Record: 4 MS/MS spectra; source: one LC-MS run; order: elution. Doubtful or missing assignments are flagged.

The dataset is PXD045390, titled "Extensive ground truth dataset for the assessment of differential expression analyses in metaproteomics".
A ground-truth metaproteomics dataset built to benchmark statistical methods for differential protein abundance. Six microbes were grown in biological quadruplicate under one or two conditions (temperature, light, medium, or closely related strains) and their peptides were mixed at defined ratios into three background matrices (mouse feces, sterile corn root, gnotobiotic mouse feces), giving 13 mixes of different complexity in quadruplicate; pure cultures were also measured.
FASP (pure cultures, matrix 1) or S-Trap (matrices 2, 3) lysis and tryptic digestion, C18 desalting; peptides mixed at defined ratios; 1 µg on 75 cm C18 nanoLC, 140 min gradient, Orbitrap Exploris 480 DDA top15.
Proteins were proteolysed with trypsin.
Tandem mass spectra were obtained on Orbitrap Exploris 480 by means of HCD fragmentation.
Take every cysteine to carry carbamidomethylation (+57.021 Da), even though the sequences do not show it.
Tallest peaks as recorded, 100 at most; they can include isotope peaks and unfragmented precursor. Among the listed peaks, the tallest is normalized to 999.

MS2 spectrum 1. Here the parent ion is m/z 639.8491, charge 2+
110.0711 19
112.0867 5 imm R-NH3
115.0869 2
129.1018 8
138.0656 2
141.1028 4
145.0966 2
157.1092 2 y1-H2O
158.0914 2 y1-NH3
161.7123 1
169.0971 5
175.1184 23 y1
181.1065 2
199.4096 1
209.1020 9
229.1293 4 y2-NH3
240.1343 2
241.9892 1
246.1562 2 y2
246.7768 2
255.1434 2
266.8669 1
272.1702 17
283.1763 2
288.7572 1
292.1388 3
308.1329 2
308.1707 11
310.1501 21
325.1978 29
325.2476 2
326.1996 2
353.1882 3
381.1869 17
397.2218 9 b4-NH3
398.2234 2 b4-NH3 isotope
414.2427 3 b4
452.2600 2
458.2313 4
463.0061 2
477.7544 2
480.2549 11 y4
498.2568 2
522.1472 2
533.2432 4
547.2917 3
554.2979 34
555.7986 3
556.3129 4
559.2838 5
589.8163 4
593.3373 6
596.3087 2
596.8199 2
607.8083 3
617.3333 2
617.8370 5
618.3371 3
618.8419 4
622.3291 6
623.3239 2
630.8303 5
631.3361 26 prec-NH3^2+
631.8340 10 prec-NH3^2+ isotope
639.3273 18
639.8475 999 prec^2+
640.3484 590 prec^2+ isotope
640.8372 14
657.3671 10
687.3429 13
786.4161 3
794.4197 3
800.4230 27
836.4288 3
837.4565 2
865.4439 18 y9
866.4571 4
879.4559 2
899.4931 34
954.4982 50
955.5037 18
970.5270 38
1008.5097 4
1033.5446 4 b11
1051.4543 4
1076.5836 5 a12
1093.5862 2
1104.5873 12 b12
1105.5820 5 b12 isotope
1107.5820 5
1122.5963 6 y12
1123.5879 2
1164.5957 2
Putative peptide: RASVGVASASFAR 50%; RASVGVSAASFAR 10%
Measured neutral mass: 1277.684 Da
Another precursor seems to contribute: TAHAVIQTGEPR/2 at m/z 640.34, with y2 272.1702; b3 310.1501; b4 381.1869; y5 559.2838; b6 593.3373; y6 687.3429; y7 800.4230; y8 899.4931; y9 970.5270; b10 1008.5097; y10 1107.5820

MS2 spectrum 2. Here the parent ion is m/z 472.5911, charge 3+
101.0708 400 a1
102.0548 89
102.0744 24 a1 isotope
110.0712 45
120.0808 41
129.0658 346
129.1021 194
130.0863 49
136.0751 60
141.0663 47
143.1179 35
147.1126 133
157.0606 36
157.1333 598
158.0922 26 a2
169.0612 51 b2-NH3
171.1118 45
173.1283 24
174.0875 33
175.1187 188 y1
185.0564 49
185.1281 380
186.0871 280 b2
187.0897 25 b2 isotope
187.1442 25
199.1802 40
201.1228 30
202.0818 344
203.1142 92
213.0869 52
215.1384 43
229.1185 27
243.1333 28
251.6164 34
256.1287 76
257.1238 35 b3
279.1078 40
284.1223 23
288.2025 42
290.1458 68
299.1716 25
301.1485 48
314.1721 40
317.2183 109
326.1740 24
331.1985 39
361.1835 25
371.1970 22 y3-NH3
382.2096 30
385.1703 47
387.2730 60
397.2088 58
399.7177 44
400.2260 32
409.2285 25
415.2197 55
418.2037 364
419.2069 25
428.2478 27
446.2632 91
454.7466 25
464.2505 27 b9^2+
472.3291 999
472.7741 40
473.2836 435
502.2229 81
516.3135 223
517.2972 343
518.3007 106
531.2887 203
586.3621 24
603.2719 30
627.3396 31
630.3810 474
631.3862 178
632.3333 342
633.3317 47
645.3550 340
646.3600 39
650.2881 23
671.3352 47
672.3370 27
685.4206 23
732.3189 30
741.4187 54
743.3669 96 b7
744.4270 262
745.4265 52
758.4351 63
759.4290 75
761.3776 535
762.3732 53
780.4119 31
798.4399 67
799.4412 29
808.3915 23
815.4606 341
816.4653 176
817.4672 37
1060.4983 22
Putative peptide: QGAGLRCLATNVR 30%; ALTEQVRSAGDLR 15%
Measured neutral mass: 1414.751 Da
Another precursor seems to contribute: GAGQLAEGLK/2 at m/z 472.26, with b2 129.0658; y1 147.1126; y3 317.2183; y4 446.2632; y5 517.2972; y6 630.3810; y8 815.4606

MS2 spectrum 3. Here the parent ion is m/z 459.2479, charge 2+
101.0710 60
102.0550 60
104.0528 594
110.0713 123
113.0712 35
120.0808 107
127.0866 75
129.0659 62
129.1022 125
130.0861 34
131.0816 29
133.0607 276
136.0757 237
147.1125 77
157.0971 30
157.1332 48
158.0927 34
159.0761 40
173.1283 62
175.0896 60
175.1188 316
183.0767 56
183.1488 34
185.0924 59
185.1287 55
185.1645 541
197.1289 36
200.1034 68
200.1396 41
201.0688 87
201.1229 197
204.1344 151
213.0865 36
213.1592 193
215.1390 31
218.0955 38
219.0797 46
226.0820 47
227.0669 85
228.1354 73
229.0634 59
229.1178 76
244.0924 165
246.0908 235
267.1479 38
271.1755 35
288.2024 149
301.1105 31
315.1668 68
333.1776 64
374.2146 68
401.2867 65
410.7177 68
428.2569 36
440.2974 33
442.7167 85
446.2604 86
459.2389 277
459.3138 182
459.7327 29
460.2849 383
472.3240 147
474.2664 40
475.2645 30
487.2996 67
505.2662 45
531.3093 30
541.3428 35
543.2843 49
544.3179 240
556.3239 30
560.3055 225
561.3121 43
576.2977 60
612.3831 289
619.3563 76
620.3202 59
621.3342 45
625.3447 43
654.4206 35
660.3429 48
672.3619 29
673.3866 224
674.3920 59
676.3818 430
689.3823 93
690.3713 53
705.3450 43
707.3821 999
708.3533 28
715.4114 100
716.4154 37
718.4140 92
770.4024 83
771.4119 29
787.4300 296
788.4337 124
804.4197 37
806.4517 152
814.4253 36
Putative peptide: no reliable match
Measured neutral mass: 916.481 Da

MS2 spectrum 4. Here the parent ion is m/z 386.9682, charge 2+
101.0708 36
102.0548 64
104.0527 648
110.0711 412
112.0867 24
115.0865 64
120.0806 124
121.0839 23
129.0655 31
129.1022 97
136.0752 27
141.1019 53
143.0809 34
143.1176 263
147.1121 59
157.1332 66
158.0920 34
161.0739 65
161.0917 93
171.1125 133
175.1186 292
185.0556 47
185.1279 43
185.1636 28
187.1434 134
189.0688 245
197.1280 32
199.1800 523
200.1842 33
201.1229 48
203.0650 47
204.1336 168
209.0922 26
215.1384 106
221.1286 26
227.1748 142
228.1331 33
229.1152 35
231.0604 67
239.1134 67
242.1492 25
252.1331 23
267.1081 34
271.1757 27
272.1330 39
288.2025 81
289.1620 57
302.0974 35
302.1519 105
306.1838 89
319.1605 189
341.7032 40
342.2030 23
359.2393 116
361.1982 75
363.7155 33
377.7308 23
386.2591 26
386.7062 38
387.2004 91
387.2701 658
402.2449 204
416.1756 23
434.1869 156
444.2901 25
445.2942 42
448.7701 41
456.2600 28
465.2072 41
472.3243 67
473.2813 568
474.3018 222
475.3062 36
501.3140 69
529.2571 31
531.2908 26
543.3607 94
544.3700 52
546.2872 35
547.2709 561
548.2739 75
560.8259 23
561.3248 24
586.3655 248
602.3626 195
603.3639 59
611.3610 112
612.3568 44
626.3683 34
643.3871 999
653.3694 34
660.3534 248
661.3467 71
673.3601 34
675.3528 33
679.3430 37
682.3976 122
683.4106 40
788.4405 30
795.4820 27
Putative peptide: unknown
Measured neutral mass: 771.922 Da
Part of the spectrum fits: MGLALNR/2 at m/z 387.72, with y1 175.1186; b2 189.0688; y2 289.1620; b3 302.1519; y3 402.2449; y4 473.2813; y5 586.3655; y6 643.3871